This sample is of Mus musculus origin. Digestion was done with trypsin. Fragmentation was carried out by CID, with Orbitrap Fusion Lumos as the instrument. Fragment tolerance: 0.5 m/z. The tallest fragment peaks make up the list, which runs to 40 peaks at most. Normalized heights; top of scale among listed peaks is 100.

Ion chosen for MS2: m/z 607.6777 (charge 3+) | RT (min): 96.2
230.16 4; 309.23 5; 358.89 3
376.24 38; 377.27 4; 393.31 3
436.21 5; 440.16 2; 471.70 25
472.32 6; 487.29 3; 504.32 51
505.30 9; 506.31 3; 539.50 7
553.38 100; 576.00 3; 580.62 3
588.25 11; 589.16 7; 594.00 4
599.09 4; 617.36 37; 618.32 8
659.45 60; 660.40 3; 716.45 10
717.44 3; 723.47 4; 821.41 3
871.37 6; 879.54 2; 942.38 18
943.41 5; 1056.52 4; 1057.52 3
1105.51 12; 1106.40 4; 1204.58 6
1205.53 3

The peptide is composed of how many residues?
Number of residues: 12.

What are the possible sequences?
[+229.1629]-ETQPGEAYVIQK[+229.1629]
ID confidence: confident, 99%
Alternatives: -

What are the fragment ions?
b8^2: 553.38
b10^2: 659.45
y2: 504.32
y1: 376.24
y3: 617.36
b7^2: 471.70
b7: 942.38
b8: 1105.51
b3: 588.25
y4: 716.45
y2 13C: 505.30
y3 13C: 618.32
b6: 871.37
b9: 1204.58
b7 13C: 943.41
y3^2: 309.23
b6^2: 436.21
y1 13C: 377.27
b8 13C: 1106.40
y2-NH3: 487.29
y4^2: 358.89
b9 13C: 1205.53
y4 13C: 717.44
y5: 879.54
y5^2: 440.16

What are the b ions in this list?
b3, b6, b7, b8, b9 and b10.

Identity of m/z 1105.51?
The peak at m/z 1105.51 is assigned to b8, which represents the first 8 residues (ETQPGEAY), charge 1+.

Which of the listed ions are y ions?
y1, y2, y3, y4 and y5.